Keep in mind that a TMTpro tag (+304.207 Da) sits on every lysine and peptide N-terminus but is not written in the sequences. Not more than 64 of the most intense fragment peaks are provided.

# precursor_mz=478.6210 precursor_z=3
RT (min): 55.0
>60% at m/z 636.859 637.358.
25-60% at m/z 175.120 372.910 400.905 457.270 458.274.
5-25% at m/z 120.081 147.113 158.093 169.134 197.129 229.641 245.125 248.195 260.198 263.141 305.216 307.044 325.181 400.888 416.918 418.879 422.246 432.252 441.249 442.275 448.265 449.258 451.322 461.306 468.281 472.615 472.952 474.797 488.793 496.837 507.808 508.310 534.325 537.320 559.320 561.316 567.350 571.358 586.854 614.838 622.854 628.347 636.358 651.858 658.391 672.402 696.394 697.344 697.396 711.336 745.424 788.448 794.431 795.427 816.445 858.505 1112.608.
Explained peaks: 175.120 y1, 458.274 y4, 229.641 y4++, 571.358 y5, 658.391 y6, 745.424 y7, 858.505 y8, 507.808 y9++, 432.252 b5++, 488.793 b6++, 537.320 b7++, 586.854 b8++, 158.093 y1-NH3, 245.125 y2-NH3, 441.249 y4-NH3, 559.320 b2-NH3, 672.402 b3-NH3, 472.615 precursor-H2O+++, 305.216 intact tag, 472.952 precursor-H2O+++ iso1, 508.310 y9++ iso1
Peptide: DRLSSLPVSR (prob. 99%)
Elemental formula: C55[13C]7H109N17[15N]2O19; Monoisotopic mass: 1432.8323 Da; Precursor mass error: +6.2 ppm; Share of listed intensity explained: 34%; Cleavages seen: 9 of 9; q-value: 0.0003

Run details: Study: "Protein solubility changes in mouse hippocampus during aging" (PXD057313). The material is from Mus musculus. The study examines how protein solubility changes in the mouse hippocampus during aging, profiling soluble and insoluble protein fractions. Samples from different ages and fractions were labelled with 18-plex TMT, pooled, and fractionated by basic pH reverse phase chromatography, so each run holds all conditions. Conditions of this sample: run type: fraction series; material: hippocampus; fraction: 40. The peptides come from proteins digested with trypsin. MS/MS on Orbitrap Exploris 480, fragmentation by HCD.